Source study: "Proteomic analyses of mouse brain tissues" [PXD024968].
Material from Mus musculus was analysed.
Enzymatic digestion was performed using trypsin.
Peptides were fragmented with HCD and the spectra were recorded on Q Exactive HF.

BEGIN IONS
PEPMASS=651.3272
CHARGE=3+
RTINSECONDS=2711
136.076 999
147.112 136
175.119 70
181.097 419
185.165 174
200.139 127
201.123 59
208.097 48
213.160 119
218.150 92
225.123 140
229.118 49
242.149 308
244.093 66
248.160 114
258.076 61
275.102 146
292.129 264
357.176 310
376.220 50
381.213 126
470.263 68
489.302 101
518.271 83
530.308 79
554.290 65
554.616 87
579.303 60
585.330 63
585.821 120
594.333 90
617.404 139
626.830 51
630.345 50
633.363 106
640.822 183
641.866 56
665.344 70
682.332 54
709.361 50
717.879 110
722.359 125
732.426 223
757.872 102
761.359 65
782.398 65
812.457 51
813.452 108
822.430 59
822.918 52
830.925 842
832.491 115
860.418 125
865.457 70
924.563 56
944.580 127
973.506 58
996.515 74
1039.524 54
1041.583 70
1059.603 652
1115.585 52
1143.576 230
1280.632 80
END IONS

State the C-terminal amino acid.
Residue: lysine (K).

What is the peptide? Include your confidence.
YQPEGGRDAISIFHYAK
Conf.: 99%

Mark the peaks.
y1 at 147.112 | y2 at 218.150 | y3 at 381.213 | y4 at 518.271 | y5 at 665.344 | y7 at 865.457 | y13^2+ at 717.879 | y14^2+ at 782.398 | y15^2+ at 830.925 | b2 at 292.129 | y2-18 at 200.139 | y2-17 at 201.123 | y13-17^2+ at 709.361 | b2-17 at 275.102 | internal EGG at 244.093 | imm. Y at 136.076
Looks chimeric with: LQDLVDKLQTK, charge 2, m/z 650.88; its peaks: b2 at 242.149 | y2 at 248.160 | b3 at 357.176 | y3 at 376.220 | b4 at 470.263 | y4 at 489.302 | y6 at 732.426 | b7 at 812.457 | y8 at 944.580 | y9 at 1059.603